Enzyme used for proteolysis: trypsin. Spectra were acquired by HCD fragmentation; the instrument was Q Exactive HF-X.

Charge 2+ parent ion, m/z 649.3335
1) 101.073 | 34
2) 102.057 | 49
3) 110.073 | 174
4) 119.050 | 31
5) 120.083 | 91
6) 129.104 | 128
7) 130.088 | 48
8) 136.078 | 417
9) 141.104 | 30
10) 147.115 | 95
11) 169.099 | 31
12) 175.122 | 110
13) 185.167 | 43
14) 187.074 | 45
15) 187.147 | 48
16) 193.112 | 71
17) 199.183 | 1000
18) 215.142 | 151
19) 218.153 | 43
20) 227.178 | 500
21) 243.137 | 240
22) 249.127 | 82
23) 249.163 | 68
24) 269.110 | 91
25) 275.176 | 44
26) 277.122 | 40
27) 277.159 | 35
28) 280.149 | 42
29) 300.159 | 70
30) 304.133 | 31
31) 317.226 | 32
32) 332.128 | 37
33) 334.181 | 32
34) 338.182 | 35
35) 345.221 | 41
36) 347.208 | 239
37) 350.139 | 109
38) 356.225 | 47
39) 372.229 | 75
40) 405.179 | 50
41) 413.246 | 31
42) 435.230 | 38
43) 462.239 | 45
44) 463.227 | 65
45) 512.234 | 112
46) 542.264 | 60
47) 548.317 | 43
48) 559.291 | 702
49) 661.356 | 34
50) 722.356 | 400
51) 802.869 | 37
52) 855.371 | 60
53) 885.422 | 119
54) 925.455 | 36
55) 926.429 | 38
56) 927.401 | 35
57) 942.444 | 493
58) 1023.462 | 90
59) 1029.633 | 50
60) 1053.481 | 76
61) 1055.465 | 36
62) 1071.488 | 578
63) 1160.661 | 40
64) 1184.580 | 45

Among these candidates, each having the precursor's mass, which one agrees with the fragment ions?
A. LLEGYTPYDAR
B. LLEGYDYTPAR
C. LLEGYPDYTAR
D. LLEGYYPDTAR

Answer: D (LLEGYYPDTAR). Totals of matched b and y ions: 9 for A, 9 for B, 10 for C and 13 for D.

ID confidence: 0.99
Matched peaks:
| m/z | ion |
|---|---|
| 175.12 | y1 |
| 347.21 | y3 |
| 462.24 | y4 |
| 559.29 | y5 |
| 280.15 | y5 2+ |
| 722.36 | y6 |
| 885.42 | y7 |
| 942.44 | y8 |
| 1071.49 | y9 |
| 1184.58 | y10 |
| 227.18 | b2 |
| 356.23 | b3 |
| 413.25 | b4 |
| 542.26 | y5-NH3 |
| 1053.48 | y9-H2O |
| 199.18 | a2 |
| 187.07 | internal-EG |
| 215.14 | internal-LE-CO |
| 243.14 | internal-LE |
| 300.16 | internal-LEG |
| 332.13 | internal-EGY-H2O |
| 350.14 | internal-EGY |
| 463.23 | internal-LEGY |
| 102.06 | immonium E |
| 136.08 | immonium Y |